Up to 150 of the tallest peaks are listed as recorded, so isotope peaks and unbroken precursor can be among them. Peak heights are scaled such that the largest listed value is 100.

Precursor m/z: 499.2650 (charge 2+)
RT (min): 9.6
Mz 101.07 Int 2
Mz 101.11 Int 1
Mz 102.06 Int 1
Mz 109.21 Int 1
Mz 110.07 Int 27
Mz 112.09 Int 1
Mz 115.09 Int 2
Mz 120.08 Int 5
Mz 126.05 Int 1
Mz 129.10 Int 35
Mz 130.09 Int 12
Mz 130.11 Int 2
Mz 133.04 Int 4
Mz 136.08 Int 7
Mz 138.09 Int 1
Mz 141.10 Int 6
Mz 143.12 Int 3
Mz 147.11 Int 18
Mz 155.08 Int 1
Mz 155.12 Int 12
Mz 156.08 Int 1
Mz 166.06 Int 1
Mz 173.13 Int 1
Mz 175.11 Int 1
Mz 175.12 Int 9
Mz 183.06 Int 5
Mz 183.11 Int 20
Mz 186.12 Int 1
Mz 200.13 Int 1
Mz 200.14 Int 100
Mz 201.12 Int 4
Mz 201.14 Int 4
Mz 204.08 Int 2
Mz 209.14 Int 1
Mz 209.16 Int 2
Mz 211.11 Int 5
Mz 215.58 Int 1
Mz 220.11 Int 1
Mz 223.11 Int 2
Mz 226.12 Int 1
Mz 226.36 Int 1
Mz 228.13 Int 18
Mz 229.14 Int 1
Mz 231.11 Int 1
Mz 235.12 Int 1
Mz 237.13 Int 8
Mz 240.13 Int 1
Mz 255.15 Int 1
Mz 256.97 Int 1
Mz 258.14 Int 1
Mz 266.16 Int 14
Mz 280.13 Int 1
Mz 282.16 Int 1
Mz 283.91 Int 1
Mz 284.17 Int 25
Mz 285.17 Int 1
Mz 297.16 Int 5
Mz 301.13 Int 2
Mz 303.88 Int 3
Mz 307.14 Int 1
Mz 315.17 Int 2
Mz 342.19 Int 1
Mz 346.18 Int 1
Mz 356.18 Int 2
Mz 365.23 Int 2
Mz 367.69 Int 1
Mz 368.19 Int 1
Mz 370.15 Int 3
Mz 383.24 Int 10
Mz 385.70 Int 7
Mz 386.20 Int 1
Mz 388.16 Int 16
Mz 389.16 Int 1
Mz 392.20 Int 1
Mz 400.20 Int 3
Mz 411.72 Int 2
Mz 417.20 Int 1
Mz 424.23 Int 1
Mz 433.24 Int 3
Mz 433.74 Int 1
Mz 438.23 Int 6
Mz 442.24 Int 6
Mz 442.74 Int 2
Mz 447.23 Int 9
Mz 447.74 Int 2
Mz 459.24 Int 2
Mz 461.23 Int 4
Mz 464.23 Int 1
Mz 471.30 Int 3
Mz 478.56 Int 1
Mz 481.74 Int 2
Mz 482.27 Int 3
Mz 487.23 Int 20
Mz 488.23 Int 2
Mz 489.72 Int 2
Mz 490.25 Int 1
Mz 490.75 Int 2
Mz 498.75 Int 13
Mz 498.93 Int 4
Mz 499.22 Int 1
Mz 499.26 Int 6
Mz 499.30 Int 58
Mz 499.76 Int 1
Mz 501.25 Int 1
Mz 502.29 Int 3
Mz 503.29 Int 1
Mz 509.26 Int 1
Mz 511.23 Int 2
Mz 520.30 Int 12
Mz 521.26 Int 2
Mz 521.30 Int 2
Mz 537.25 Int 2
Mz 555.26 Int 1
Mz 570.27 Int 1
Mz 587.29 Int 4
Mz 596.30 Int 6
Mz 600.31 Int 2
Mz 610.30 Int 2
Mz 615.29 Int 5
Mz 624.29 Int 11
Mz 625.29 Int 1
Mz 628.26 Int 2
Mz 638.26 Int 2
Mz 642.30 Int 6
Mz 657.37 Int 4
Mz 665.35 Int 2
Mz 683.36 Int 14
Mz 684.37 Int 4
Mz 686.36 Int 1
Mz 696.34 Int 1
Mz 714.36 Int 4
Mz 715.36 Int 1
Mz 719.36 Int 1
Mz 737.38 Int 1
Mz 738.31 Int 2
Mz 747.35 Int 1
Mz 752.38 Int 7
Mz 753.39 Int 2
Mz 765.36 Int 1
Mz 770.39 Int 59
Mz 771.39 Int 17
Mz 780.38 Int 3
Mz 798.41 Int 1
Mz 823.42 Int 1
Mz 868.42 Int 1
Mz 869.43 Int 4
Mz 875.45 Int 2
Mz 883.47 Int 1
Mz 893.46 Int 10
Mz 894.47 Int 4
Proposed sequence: NLSYHVHK [firm]
Modified residues: none
Monoisotopic mass: 996.5141 Da
Precursor error: +1.3 ppm
Protein match: Splicing regulator ARVCF (ARVCF, O00192)
Location: 577-584
Taxon: Homo sapiens
Observed mass: 996.515 Da
Order not fixed by the main ion series: none
Fragment matches:
* 200.14 = a2
* 770.39 = y6
* 129.10 = y1-H2O
* 110.07 = H immonium
* 284.17 = y2
* 487.23 = int(SYHV)
* 183.11 = int(LS-H2O)
* 228.13 = b2
* 147.11 = y1
* 771.39 = y6+i
* 388.16 = int(SYH)
* 683.36 = y5
* 266.16 = y2-H2O
* 520.30 = y4
* 130.09 = y1-NH3
* 383.24 = y3
* 237.13 = int(HV)
* 385.70 = y6^2
* 752.38 = y6-H2O
* 136.08 = Y immonium
* 442.24 = y7^2
* 211.11 = b2-NH3
* 615.29 = b5
* 297.16 = b3-H2O
* 201.12 = int(LS)
* 714.36 = b6
* 684.37 = y5+i
* 587.29 = a5
* 201.14 = a2+i
* 400.20 = int(YHV)
* 433.24 = y7-H2O^2
* 502.29 = y4-H2O
* 370.15 = int(SYH-H2O)
* 488.23 = int(SYHV)+i
* 753.39 = y6-H2O+i
* 521.30 = y4+i
* 537.25 = int(YHVH)
* 130.11 = y1-H2O+i
* 301.13 = int(YH)
* 490.75 = prec-NH3^2
* 365.23 = y3-H2O
* 315.17 = b3
* 442.74 = y7^2+i
* 209.14 = int(HV-CO)
* 285.17 = y2+i
* 715.36 = b6+i
* 433.74 = y7-H2O^2+i
* 686.36 = a6
* 101.11 = K immonium
* 883.47 = y7
* 501.25 = int(LSYH)
* 386.20 = y6^2+i
* 503.29 = y4-H2O+i
* 342.19 = y5^2
* 389.16 = int(SYH)+i
* 696.34 = b6-H2O
* 417.20 = b7-H2O^2
* 173.13 = int(LS-CO)
* 229.14 = b2+i

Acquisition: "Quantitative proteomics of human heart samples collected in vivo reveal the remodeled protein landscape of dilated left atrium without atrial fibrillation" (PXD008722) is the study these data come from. The origin of the sample is Homo sapiens. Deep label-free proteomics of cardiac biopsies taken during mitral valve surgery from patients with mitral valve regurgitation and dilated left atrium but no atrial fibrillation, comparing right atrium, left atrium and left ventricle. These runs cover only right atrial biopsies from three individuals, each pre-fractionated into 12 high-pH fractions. Sample conditions: material: right atrium biopsy; clinical group: mitral valve regurgitation; fraction: 6. Protease for the digest: trypsin. MS/MS on Q Exactive, fragmentation by HCD.